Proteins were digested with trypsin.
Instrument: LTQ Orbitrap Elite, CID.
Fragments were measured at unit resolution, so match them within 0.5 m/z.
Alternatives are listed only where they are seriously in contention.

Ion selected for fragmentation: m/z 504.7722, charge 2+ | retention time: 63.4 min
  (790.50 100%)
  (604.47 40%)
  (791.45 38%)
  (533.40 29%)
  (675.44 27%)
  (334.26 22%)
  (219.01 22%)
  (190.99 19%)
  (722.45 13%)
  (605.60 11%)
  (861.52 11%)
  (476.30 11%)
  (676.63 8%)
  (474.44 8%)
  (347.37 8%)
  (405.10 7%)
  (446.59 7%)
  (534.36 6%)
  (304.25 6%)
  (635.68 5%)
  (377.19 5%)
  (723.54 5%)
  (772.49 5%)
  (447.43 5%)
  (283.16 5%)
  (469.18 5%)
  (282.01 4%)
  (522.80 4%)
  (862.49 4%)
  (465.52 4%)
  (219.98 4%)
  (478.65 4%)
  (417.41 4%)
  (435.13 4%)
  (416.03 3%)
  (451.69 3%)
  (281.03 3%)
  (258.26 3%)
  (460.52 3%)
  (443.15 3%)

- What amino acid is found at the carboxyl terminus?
  Lysine (K)

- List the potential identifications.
  - FADAASVSIK (prob. 99%)

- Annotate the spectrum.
  790.50 is y8 | 604.47 is y6 | 791.45 is y8 iso1 | 533.40 is y5 | 675.44 is y7 | 334.26 is b3 | 219.01 is b2 | 605.60 is y6 iso1 | 861.52 is y9 | 476.30 is b5 | 676.63 is y7 iso1 | 347.37 is y3 | 405.10 is b4 | 534.36 is y5 iso1 | 377.19 is a4 | 772.49 is y8-H2O | 862.49 is b9

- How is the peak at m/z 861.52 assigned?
  m/z 861.52 corresponds to y9, i.e. the last 9 residues (ADAASVSIK), charge 1+.

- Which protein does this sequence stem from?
  glycerophosphodiester phosphodiesterase (CFC21_092652, A0A9R1LJ30, Triticum aestivum), residues 568 to 577 (other genes whose proteins hold it: 1).

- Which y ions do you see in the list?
  y3, y5, y6, y7, y8 and y9.